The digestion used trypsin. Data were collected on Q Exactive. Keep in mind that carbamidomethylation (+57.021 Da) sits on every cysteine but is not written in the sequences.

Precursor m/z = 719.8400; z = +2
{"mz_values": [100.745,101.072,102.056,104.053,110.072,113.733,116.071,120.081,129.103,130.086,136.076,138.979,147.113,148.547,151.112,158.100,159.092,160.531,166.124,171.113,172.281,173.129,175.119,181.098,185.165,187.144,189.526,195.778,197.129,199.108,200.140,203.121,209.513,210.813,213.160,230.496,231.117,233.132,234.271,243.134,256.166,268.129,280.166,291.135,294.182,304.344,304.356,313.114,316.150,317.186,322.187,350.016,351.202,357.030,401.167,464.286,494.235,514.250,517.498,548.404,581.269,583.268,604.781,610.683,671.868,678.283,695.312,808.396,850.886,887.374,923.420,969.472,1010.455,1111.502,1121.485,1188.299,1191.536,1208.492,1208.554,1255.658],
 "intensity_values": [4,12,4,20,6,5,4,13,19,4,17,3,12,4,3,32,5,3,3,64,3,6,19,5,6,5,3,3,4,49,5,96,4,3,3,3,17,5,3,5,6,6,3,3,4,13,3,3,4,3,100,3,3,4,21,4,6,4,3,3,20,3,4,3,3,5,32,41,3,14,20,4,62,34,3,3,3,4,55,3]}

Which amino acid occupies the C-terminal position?
Arginine, symbol R.

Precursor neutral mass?
Taking the proton mass 1.00728 off the m/z and then multiplying by 2 gives 1437.665 Da.

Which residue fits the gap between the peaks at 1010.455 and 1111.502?
A residue mass of 101.048, that of threonine (T), matches the observed gap of 101.047.

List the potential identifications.
MVPTSDLNSGDFR, probability 90%

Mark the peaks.
| m/z | ion |
|---|---|
| 175.119 | y1 |
| 322.187 | y2 |
| 494.235 | y4 |
| 581.269 | y5 |
| 695.312 | y6 |
| 808.396 | y7 |
| 923.420 | y8 |
| 1010.455 | y9 |
| 1111.502 | y10 |
| 1208.554 | y11 |
| 604.781 | y11^2+ |
| 231.117 | b2 |
| 678.283 | y6-NH3 |
| 1191.536 | y11-NH3 |
| 203.121 | a2 |
| 171.113 | PT-CO internal |
| 181.098 | PT-H2O internal |
| 197.129 | VP internal |
| 199.108 | PT internal |
| 316.150 | SDL internal |
| 401.167 | PTSD internal |
| 514.250 | PTSDL internal |
| 104.053 | immonium M |
| 120.081 | immonium F |

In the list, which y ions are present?
y1, y2, y4, y5, y6, y7, y8, y9, y10 and y11.